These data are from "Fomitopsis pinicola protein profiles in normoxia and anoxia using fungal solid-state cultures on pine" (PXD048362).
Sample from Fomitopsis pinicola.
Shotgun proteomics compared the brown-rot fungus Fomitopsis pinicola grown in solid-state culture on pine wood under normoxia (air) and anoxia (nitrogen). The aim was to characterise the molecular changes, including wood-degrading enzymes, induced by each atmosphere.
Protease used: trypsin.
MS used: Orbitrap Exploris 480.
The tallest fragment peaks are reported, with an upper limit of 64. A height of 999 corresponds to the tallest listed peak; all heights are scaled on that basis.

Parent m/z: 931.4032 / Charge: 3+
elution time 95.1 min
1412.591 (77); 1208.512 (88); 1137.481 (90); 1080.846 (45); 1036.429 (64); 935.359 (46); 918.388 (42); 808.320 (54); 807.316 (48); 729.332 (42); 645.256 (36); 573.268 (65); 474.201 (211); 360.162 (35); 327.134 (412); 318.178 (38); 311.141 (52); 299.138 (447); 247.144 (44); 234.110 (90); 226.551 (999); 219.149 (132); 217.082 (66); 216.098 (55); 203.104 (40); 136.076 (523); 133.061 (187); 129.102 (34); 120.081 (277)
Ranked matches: {"YYFVYDAGSSQVGFATTQYTDATTN with a sodium ion in place of a proton (+21.982 Da); the site is not settled": "low"}
Identified fragments: imm F at 120.081, y1 at 133.061, imm Y at 136.076, internal TT at 203.104, y2-H2O at 216.098, y2-NH3 at 217.082, internal FV-CO at 219.149, y2 at 234.110, internal FV at 247.144, a2 at 299.138, internal YF at 311.141, b2 at 327.134, b3 at 474.201, b4 at 573.268, y7 at 807.316, y8 at 935.359, y9 at 1036.429, y10 at 1137.481, y11 at 1208.512, y13 at 1412.591